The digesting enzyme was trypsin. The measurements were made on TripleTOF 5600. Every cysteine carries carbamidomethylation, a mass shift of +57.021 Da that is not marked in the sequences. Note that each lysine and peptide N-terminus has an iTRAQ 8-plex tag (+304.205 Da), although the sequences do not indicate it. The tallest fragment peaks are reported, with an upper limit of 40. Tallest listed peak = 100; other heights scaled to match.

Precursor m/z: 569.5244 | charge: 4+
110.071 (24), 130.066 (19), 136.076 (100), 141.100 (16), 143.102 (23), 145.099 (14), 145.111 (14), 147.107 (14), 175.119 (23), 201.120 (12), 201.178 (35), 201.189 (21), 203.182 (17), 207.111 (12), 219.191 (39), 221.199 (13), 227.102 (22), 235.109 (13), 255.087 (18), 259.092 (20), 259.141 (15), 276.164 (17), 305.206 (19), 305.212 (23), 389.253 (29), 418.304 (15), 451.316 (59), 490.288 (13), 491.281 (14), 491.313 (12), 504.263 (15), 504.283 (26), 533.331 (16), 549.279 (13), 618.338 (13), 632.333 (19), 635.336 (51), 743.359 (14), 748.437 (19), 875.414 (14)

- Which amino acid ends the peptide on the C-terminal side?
  Arginine [R].

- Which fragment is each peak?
  y1 at 175.119; y2 at 276.164; y3 at 389.253; y4 at 504.283; y5 at 632.333; y7 at 875.414; b3 at 635.336; b4 at 748.437; y2-NH3 at 259.141; y6-NH3 at 743.359; imm Y at 136.076; intact tag at 305.212

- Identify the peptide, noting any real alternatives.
  WSGLAYDTSDDQQDITR
Est. probability: 99%